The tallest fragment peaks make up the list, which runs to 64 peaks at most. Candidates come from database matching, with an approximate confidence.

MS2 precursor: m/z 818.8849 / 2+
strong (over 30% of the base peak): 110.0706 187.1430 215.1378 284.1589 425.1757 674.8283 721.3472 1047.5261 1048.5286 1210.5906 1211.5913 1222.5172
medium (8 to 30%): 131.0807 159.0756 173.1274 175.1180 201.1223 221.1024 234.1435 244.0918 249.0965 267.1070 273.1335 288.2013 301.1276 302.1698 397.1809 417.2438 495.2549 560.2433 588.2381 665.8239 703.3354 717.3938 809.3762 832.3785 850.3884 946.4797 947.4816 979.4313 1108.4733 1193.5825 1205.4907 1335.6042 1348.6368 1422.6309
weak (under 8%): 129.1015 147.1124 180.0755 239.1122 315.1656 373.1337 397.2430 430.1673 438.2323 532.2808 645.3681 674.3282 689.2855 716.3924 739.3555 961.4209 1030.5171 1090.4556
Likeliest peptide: TLSINEEEPEGGFSK
Confidence: secure
Molecular formula: C70H109N17O28 | Precursor error: -4.6 ppm | Share of listed intensity explained: 38% | Taxon: Homo sapiens
Assigned peaks: y1-18 (129.1015); y1 (147.1124); a2 (187.1430); b2 (215.1378); y2 (234.1435); internal EGG (244.0918); b3-18 (284.1589); b3 (302.1698); internal SIN (315.1656); internal NEE (373.1337); b4-18 (397.2430); y4 (438.2323); y5 (495.2549); y7-18 (703.3354); y7 (721.3472); y8-18 (832.3785); y8 (850.3884); y9-18 (961.4209); y9 (979.4313); y10-18 (1090.4556); y10 (1108.4733); y11-17 (1205.4907); y11 (1222.5172); y12 (1335.6042); y13 (1422.6309)
Likely co-fragmented peptide: SAEHYTETALDEIR/2 at m/z 817.88, with b2 (159.0756); y1 (175.1180); y2 (288.2013); y3 (417.2438); b4 (425.1757); b5 (588.2381); b6 (689.2855); y6 (716.3924); y8 (946.4797); y9 (1047.5261); y10 (1210.5906)

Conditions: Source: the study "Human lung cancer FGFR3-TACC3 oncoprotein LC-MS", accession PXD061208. Sample from Homo sapiens. Sample conditions: strain: A549; material: cell lysate immunoprecipitate; genotype: FGFR3 overexpression; extract: anti-FLAG immunoprecipitation. Enzyme used for proteolysis: trypsin. MS2 spectra: HCD, acquired on Orbitrap Exploris 480.